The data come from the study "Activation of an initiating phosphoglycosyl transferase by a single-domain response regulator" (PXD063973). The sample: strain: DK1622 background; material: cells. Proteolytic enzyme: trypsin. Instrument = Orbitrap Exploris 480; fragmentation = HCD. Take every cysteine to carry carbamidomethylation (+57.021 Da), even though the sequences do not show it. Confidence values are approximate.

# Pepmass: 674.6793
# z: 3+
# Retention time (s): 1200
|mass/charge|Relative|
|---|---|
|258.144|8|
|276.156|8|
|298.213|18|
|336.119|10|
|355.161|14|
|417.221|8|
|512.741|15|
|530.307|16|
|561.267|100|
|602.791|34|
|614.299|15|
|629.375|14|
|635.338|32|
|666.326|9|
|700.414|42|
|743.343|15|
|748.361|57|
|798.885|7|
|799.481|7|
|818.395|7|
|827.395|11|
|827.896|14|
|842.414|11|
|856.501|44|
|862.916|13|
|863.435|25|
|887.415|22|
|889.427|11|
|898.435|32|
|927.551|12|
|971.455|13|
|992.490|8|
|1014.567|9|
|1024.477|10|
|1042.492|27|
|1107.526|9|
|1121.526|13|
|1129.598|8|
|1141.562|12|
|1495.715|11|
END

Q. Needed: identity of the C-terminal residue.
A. R, that is, arginine.

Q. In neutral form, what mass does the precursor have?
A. By the relation M = (m/z − 1.00728) × 3, M is 2021.016 Da.

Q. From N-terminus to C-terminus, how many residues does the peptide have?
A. Residue count: 20.

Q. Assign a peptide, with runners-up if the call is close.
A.
  ILAAGTPEQVAEVEGSHTGR | very high

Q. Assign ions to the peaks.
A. 748.361 y(14) 2+, 898.435 y(18) 2+, 1042.492 y(10), 298.213 b(3), 614.299 y(6), 743.343 y(7), 512.741 y(10)-H2O 2+, 827.896 y(16) 2+ isotope, 355.161 internal PEQ, 862.916 y(17) 2+, 971.455 y(9), 1141.562 y(11), 827.395 y(16) 2+, 842.414 y(8), 889.427 y(18)-H2O 2+, 1495.715 y(14), 1024.477 y(10)-H2O, 818.395 y(16)-H2O 2+, 798.885 y(15) 2+

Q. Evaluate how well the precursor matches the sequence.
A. Error -0.8 ppm vs. calculated m/z 674.6799.